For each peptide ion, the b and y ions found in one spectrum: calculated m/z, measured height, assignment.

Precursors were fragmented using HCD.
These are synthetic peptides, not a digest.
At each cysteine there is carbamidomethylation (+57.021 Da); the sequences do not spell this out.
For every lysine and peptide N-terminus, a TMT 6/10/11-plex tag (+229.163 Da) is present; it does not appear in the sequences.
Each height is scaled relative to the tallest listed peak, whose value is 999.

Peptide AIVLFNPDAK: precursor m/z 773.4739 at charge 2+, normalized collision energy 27
301.207  321 "b1", 376.276  178 "y1", 414.291  500 "b2", 447.313  999 "y2", 513.360  535 "b3", 626.444  535 "b4", 659.393  642 "y4", 887.555  428 "b6", 920.504  357 "y6", 1033.588  285 "y7"
1099.635  357 "b8", 1132.656  214 "y8", 1245.740  107 "y9"

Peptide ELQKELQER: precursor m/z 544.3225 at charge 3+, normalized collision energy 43
175.119  979 "y1", 304.162  80 "y2", 359.213  500 "b1", 432.220  90 "y3", 472.297  230 "b2", 479.310  410 "b4(2+)", 516.306  70 "y6(2+)", 543.832  999 "b5(2+)", 545.304  350 "y4", 580.335  80 "y7(2+)"
600.374  450 "b6(2+)", 636.877  260 "y8(2+)", 664.403  210 "b7(2+)", 674.347  90 "y5", 728.924  270 "b8(2+)", 1031.605  20 "y6", 1159.663  10 "y7", 1272.747  10 "y8"

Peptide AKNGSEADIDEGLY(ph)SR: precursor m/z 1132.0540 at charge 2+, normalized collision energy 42
175.119  999 "y1", 262.151  280 "y2", 301.207  430 "b1", 505.181  200 "y3", 616.338  949 "b8(2+)", 618.265  130 "y4", 658.465  280 "b2", 672.880  70 "b9(2+)", 675.286  909 "y5", 730.393  529 "b10(2+)"
772.508  260 "b3", 794.915  100 "b11(2+)", 804.329  799 "y6", 823.425  100 "b12(2+)", 829.530  130 "b4", 1032.440  599 "y8", 1045.604  240 "b6", 1116.641  100 "b7", 1231.668  619 "b8", 1344.752  100 "b9"
1459.779  300 "b10"

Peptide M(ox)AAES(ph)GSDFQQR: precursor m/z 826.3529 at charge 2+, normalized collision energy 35
175.119  370 "y1", 303.178  90 "y2", 377.206  170 "b1", 431.236  70 "y3", 448.243  110 "b2", 519.280  90 "b3", 578.305  999 "y4", 648.322  60 "b4", 693.331  80 "y5", 837.385  370 "y7"
1074.401  40 "b8"

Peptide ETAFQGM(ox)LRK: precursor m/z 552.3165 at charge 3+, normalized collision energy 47
266.692  60 "y2(2+)", 323.234  140 "y3(2+)", 359.213  310 "b1", 376.276  549 "y1", 460.260  360 "b2", 531.298  999 "b3", 678.366  290 "b4", 806.425  80 "b5", 863.446  90 "b6"

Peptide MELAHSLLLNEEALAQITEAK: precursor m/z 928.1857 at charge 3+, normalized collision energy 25
376.276  999 "y1", 677.403  999 "y4", 840.945  999 "b13(2+)", 897.487  999 "b14(2+)"

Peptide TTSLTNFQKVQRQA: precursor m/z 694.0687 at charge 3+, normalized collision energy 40
331.218  724 "b1", 374.215  362 "y3", 432.266  325 "b2", 502.273  450 "y4", 519.298  899 "b3", 601.342  437 "y5", 617.367  275 "y8(2+)", 632.382  999 "b4", 674.388  187 "y9(2+)", 724.912  325 "y10(2+)"
733.429  400 "b5", 740.432  699 "b9(2+)", 781.454  287 "y11(2+)", 789.966  225 "b10(2+)", 824.970  300 "y12(2+)", 847.472  849 "b6", 853.996  287 "b11(2+)", 875.494  362 "y13(2+)", 958.600  287 "y6", 994.541  300 "b7"
1233.727  312 "y8"